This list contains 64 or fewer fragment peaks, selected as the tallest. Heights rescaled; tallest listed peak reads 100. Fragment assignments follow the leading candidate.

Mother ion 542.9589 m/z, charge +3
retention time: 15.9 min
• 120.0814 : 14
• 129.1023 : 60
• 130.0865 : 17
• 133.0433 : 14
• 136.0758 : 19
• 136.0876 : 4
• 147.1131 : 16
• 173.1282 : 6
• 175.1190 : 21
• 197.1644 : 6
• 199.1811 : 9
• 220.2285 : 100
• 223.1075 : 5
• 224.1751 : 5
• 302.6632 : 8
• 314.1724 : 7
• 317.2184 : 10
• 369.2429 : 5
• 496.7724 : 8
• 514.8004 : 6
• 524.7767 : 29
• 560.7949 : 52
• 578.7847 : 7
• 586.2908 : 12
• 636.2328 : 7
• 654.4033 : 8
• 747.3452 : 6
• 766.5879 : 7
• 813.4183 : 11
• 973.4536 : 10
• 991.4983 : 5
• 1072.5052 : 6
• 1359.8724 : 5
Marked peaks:
mz,ion
147.1131,y1+
586.2908,y5+
813.4183,y7+
973.4536,y8+
1072.5052,y9+
129.1023,y1-H2O+
130.0865,y1-NH3+
224.1751,b2-H2O+
133.0433,Imm-C(cam)
Putative IDs: {"KLIAEVC[+57.0215]VQSHSQK": 0.90}
Modified residues: carbamidomethylation on C7 | Monoisotopic mass: 1625.8559 Da | Precursor mass error: -0.6 ppm | From protein: 40S ribosomal protein S25 (PF3D7_1421200, Q8ILN8) | Protein positions: 86-99 | Organism: Plasmodium falciparum | Precursor neutral mass: 1625.855 Da | Order taken from the database: K1-E5, V8-Q9, S10-Q13

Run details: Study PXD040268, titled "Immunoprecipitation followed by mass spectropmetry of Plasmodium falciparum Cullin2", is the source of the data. The sample analysed here came from Plasmodium falciparum 3D7. Sample details: material: asexual blood-stage parasites (saponin-isolated); genotype: PfCullin-2-cDDHA knock-in (HA-tagged); treatment: bait PfCullin-2-HA; extract: anti-HA immunoprecipitate. Digestion: trypsin. Instrument: Q Exactive HF, HCD.